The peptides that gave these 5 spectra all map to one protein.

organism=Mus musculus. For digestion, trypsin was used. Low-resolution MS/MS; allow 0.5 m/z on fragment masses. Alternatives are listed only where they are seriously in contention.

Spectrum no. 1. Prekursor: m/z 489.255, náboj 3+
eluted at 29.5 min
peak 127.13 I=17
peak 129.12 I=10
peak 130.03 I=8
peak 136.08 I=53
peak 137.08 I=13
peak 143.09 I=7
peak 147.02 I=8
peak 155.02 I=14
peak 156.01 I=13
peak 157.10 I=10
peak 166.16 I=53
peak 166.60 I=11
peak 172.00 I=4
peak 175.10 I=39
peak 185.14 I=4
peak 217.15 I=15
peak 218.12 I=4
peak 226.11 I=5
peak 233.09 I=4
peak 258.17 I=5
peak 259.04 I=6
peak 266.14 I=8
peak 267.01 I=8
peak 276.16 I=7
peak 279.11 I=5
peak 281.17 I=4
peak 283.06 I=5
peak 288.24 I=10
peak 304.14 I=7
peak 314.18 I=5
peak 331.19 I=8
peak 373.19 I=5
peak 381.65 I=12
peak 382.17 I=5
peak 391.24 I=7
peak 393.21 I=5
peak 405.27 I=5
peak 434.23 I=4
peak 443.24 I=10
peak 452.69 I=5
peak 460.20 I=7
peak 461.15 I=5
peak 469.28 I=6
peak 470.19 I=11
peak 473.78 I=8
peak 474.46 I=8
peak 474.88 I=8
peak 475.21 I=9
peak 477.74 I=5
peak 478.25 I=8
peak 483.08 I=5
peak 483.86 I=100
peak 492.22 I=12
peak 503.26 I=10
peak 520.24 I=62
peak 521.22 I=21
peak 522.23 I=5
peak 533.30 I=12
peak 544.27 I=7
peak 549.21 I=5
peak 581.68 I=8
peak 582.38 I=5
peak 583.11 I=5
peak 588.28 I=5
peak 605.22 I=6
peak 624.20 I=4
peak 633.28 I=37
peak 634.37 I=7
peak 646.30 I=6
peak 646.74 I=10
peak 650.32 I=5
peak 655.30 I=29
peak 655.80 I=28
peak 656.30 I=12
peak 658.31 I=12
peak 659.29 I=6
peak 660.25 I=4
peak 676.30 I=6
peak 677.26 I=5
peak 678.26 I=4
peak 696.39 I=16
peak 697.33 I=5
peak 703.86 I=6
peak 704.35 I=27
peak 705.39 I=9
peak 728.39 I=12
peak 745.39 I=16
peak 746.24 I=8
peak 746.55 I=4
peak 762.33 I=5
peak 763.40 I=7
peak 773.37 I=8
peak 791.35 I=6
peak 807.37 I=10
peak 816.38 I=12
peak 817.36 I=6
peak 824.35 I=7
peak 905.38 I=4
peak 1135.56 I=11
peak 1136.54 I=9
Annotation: 520.24 b4, 166.16 y2++, 175.10 y1, 633.28 b5, 655.30 y11++, 704.35 b6, 521.22 b4 isotope, 745.39 y6-NH3, 658.31 y5-NH3, 381.65 y6++, 492.22 a4, 1135.56 b10, 129.12 a1, 503.26 b4-NH3, 443.24 y3-NH3, 705.39 b6 isotope, 1136.54 b10 isotope, 473.78 y8++, 331.19 y2, 581.68 y10++, 773.37 b7-H2O, 746.24 y6-NH3 isotope, 634.37 b5 isotope, 460.20 y3, 276.16 a2, 391.24 b3, 304.14 b2, 544.27 y4-NH3, 791.35 b7, 659.29 y5-NH3 isotope, 314.18 y2-NH3, 762.33 y6, 905.38 b8
Proposed peptide: RFSEIASNTERR
Probability: 0.99
Runners-up: none

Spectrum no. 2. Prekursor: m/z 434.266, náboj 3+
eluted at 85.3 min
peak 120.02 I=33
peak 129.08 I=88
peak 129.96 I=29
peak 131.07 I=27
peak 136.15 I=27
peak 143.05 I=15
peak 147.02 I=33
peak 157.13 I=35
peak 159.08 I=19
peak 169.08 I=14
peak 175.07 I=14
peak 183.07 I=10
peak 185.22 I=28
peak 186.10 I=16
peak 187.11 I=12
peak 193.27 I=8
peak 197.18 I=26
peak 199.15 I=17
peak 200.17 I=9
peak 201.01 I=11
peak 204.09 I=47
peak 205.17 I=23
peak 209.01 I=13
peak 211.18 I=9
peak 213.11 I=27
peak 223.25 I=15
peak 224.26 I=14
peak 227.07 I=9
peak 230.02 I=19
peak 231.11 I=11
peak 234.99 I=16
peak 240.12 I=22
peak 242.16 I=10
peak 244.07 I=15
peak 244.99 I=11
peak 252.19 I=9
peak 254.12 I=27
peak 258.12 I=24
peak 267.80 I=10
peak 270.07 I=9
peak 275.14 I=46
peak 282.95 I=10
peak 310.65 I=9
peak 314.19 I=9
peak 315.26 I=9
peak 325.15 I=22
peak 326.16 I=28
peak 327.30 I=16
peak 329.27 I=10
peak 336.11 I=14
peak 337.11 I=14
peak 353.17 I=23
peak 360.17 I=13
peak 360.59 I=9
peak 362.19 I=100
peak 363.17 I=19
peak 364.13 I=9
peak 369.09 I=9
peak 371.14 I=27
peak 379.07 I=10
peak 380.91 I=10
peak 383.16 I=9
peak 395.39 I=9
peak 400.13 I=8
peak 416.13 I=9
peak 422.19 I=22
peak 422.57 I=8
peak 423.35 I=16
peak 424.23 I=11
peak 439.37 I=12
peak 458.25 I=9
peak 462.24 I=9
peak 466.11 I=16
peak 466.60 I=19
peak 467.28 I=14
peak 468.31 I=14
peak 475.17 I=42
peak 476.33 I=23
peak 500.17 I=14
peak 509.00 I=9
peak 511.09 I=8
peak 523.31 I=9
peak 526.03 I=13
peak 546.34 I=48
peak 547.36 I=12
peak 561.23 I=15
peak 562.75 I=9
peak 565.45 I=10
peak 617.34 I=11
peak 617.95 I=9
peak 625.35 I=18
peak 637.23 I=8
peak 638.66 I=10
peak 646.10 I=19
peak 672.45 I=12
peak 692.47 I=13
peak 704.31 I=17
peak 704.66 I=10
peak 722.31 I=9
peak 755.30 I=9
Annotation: 362.19 y4, 129.08 y1-H2O, 546.34 y6, 204.09 y2, 275.14 y3, 475.17 y5, 147.02 y1, 371.14 b3, 258.12 b2, 353.17 b3-H2O or y8++, 240.12 b2-H2O, 363.17 y4 isotope, 704.31 y8, 547.36 y6 isotope, 617.34 y7
Proposed peptide: EKLLLSAALSAGK
Probability: 0.99
Runners-up: none

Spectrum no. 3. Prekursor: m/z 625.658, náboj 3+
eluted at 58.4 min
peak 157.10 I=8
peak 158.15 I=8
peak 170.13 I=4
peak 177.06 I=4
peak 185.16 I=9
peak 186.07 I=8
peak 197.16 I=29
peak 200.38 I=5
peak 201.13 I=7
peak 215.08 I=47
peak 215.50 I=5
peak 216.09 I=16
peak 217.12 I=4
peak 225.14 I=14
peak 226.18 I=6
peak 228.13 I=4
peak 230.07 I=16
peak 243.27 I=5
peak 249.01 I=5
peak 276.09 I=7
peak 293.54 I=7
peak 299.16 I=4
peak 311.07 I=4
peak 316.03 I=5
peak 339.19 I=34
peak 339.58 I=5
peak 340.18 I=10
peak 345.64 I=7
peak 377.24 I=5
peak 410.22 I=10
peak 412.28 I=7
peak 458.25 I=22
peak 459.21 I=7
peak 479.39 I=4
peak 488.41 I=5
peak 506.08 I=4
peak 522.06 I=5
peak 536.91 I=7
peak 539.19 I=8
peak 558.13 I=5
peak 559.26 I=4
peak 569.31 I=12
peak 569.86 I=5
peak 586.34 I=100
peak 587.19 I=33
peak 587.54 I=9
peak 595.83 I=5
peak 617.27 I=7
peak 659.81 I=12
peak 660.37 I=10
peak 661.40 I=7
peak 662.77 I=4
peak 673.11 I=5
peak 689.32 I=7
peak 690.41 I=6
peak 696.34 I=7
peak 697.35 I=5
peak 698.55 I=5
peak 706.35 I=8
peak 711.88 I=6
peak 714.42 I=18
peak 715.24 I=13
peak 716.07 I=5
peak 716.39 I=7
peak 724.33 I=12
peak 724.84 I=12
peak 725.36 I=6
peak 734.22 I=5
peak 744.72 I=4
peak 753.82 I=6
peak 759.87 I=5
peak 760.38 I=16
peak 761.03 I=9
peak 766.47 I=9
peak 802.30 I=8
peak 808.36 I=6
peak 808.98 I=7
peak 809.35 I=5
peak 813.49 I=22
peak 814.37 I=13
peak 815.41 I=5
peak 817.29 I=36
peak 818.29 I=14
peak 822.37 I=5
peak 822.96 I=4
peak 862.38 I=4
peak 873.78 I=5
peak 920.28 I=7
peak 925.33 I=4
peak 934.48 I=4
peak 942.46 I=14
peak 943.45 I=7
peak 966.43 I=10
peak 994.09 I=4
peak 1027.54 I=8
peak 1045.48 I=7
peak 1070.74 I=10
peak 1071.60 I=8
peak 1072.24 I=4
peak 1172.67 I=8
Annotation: 586.34 y5, 215.08 a2, 817.29 y14++, 339.19 b3-H2O, 587.19 y5 isotope, 458.25 b8-H2O++, 813.49 y7, 714.42 y6, 760.38 y13++, 942.46 y8, 225.14 b2-H2O, 814.37 y7 isotope, 724.33 y12++, 569.31 y5-NH3, 659.81 y11++, 1070.74 y9, 410.22 b4-H2O, 539.19 b5-H2O or y14-H2O+++, 1071.60 y9 isotope, 943.45 y8 isotope, 276.09 y2, 243.27 b2
Proposed peptide: ELNAEFTKEVQPGREK
Probability: 0.99
Runners-up: none

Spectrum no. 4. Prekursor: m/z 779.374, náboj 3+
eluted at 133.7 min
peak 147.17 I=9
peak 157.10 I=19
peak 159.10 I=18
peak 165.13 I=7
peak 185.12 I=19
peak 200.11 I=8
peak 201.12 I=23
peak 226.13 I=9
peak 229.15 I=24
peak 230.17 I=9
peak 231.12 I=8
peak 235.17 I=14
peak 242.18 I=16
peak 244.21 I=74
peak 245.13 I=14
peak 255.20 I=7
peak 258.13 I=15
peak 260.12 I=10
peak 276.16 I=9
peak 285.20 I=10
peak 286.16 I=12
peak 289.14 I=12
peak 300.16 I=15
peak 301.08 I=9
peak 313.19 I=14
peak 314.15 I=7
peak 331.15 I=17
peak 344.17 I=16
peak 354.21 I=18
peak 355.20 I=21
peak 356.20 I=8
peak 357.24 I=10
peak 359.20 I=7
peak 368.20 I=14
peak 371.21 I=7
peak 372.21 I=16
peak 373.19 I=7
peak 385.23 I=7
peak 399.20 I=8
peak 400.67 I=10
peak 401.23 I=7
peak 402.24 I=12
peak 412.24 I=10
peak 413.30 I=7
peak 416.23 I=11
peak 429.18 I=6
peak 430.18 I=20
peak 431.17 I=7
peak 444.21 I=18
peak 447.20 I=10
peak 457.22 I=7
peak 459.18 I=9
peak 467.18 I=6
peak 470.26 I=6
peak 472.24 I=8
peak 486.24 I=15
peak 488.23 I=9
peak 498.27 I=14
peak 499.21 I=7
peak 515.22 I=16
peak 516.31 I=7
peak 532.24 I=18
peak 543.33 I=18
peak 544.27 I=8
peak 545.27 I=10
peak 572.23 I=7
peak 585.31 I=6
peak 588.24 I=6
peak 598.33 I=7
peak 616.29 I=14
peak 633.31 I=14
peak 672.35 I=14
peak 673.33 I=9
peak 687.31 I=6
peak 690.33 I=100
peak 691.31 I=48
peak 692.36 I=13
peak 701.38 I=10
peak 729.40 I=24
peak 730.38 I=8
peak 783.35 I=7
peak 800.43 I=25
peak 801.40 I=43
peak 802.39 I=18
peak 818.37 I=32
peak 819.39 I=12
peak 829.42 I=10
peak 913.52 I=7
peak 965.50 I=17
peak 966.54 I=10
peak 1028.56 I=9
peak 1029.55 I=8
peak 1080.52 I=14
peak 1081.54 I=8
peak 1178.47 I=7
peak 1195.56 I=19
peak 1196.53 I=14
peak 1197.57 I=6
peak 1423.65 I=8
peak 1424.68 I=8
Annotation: 690.33 y6, 244.21 y2, 691.31 y6 isotope, 801.40 y7-NH3, 818.37 y7, 800.43 b8, 729.40 b7, 355.20 y3-NH3, 185.12 b2, 157.10 a2, 1195.56 y10, 543.33 b6, 354.21 y3-H2O, 444.21 b5, 159.10 W immonium, 532.24 y4, 802.39 y7-NH3 isotope, 965.50 y8, 515.22 y4-NH3 or b10++, 242.18 b3, 372.21 y3, 1196.53 y10 isotope, 313.19 b4, 616.29 y5-NH3, 672.35 y6-H2O, 633.31 y5, 1080.52 y9, 819.39 y7 isotope, 416.23 a5, 966.54 y8 isotope, 701.38 a7, 285.20 a4, 226.13 y2-H2O, 147.17 y1, 1028.56 b10, 1081.54 y9 isotope, 544.27 b6 isotope, 730.38 b7 isotope, 1424.68 y12 isotope, 1423.65 y12, 913.52 b9, 1178.47 y10-NH3, 598.33 y10++
Proposed peptide: LAGAMVWALDLDDFQGTC(cam)QPK
Probability: 0.99
Runners-up: none

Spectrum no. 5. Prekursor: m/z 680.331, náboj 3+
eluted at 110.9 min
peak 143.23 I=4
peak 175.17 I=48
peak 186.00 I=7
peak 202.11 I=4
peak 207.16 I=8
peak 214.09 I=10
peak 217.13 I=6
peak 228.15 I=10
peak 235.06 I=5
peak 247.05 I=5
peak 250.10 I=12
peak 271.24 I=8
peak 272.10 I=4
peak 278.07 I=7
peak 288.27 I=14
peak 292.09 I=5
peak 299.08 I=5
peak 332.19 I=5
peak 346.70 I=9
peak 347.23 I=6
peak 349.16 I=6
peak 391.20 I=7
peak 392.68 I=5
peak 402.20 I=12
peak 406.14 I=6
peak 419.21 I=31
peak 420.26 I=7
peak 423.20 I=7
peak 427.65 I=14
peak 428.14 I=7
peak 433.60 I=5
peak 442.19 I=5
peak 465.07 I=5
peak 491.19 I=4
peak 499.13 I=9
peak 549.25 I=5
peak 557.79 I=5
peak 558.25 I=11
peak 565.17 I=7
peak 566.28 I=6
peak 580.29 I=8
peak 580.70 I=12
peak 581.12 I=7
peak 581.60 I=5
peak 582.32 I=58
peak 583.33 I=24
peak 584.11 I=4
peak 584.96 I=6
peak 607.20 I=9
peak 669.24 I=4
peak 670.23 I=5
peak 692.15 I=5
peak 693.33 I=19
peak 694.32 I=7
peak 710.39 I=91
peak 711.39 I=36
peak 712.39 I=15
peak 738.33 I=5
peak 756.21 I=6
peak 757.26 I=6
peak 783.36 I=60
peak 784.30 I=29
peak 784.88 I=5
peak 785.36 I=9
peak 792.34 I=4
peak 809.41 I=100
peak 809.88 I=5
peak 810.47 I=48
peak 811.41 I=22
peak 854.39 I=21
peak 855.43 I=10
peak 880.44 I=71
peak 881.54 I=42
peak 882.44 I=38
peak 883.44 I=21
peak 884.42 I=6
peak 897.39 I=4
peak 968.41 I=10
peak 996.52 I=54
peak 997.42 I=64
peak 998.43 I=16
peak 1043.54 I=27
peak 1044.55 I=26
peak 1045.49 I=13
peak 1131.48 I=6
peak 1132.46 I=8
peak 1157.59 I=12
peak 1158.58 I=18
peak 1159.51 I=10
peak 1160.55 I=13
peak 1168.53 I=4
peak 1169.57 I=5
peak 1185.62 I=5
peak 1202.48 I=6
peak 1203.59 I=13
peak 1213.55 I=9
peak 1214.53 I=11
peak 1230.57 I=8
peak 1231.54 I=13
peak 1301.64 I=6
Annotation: 809.41 y6, 710.39 y5, 880.44 y7, 783.36 b6, 582.32 y4 or b4, 996.52 b8, 175.17 y1, 881.54 y7 isotope, 711.39 y5 isotope, 419.21 y3 or b3, 784.30 b6 isotope, 1043.54 y8, 854.39 a7, 693.33 y5-NH3, 288.27 y2, 580.70 b9++, 1157.59 y9, 402.20 b3-NH3 or y3-NH3, 499.13 b8++, 1213.55 b10-NH3, 271.24 y2-NH3, 1230.57 b10, 391.20 a3, 694.32 y5-NH3 isotope, 235.06 a2, 669.24 b5
Proposed peptide: FDRYSNVNYAVQYMIR
Probability: 0.99
Runners-up: none

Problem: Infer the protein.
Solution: Chitinase-3-like protein 1 (Chi3l1, Q61362).

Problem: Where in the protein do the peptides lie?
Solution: RFSEIASNTERR (114-125), ELNAEFTKEVQPGREK (165-180), EKLLLSAALSAGK (179-191), FDRYSNVNYAVQYMIR (240-255), LAGAMVWALDLDDFQGTCQPK (355-375).

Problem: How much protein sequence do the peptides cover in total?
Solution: 76 out of 389 residues (20%).